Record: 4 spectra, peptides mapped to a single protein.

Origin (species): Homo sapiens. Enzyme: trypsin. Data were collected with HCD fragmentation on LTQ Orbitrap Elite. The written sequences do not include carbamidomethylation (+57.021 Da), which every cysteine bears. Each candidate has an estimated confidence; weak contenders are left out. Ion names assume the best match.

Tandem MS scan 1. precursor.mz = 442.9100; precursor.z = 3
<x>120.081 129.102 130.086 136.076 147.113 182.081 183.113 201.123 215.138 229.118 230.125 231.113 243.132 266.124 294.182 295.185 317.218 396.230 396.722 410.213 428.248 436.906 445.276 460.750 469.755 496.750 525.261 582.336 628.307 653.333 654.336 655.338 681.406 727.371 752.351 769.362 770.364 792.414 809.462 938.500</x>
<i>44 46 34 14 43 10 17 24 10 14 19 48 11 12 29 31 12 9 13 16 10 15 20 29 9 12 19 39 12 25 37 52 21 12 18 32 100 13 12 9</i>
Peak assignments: 147.113 = y1, 317.218 = y3, 445.276 = y4, 582.336 = y5, 681.406 = y6, 809.462 = y7, 938.500 = y8, 469.755 = y8²⁺, 129.102 = y1-H2O, 130.086 = y1-NH3, 428.248 = y4-NH3, 396.722 = y7-NH3²⁺, 460.750 = y8-H2O²⁺, 628.307 = b5-H2O, 727.371 = b6-H2O, 496.750 = b8-H2O²⁺, 525.261 = b9-H2O²⁺, 436.906 = parent-H2O³⁺, 120.081 = imm F
Sequence: QFLEQVHQGIK (0.99)

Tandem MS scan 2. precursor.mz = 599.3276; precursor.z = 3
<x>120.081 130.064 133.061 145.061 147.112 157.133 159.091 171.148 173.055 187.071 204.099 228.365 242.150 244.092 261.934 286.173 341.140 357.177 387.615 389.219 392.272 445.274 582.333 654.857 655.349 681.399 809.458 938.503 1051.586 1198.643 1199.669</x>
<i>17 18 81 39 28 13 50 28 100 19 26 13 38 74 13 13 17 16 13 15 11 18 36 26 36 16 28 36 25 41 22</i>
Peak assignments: 147.112 = y1, 445.274 = y4, 582.333 = y5, 681.399 = y6, 809.458 = y7, 938.503 = y8, 1051.586 = y9, 1198.643 = y10, 173.055 = b1, 244.092 = b2, 357.177 = b3, 654.857 = y11-H2O²⁺, 655.349 = y11-NH3²⁺, 145.061 = a1, 242.150 = int. IQ, 389.219 = int. IQF, 120.081 = imm F
Sequence: (carb)-EALIQFLEQVHQGIK (0.90)

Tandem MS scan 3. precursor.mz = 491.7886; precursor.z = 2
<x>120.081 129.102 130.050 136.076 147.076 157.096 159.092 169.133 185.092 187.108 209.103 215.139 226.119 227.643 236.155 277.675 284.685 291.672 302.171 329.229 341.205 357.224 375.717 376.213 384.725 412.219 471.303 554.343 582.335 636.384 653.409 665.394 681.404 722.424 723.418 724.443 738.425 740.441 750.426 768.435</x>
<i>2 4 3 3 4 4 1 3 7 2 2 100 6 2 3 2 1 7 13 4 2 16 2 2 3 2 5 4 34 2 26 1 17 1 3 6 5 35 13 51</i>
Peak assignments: 215.139 = y2, 302.171 = y3, 357.224 = b3, 227.643 = b4²⁺, 582.335 = b5, 291.672 = b5²⁺, 681.404 = b6, 341.205 = b6²⁺, 768.435 = b7, 384.725 = b7²⁺, 750.426 = b7-H2O, 375.717 = b7-H2O²⁺, 329.229 = a3, 554.343 = a5, 653.409 = a6, 740.441 = a7, 157.096 = int. SP-CO, 185.092 = int. SP, 187.108 = int. VS, 226.119 = int. PQ, 412.219 = int. PQVS
Sequence: RSIPQVSPV (0.98)

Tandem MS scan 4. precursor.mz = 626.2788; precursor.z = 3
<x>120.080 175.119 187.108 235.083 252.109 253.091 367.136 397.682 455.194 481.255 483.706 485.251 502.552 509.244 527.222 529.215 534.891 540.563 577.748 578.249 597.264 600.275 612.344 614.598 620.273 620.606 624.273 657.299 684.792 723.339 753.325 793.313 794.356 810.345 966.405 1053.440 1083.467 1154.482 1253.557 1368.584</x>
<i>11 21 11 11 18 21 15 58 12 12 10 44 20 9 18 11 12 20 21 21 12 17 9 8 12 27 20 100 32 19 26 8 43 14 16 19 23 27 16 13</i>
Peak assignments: 175.119 = y1, 485.251 = y3, 600.275 = y4, 657.299 = y5, 794.356 = y6, 397.682 = y6²⁺, 455.194 = y7²⁺, 966.405 = y8, 483.706 = y8²⁺, 1053.440 = y9, 527.222 = y9²⁺, 1154.482 = y10, 577.748 = y10²⁺, 1253.557 = y11, 1368.584 = y12, 684.792 = y12²⁺, 753.325 = y13²⁺, 810.345 = y14²⁺, 540.563 = y14³⁺, 597.264 = y16³⁺, 509.244 = b5, 624.273 = b6, 723.339 = b7, 1083.467 = b11, 481.255 = a5, 620.273 = parent-H2O³⁺, 620.606 = parent-NH3³⁺, 252.109 = int. NH, 253.091 = int. HD, 367.136 = int. NHD, 120.080 = imm F, 578.249 = y10²⁺ M+1
Sequence: SGINHDVTSGDHGDYFR (0.99)

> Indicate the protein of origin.
Carboxypeptidase N catalytic chain (CPN1, P15169).

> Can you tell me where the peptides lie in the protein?
EALIQFLEQVHQGIK (329-343), QFLEQVHQGIK (333-343), SGINHDVTSGDHGDYFR (362-378), RSIPQVSPV (417-425).

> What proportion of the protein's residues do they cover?
That is 41 of 458 residues, so 9%.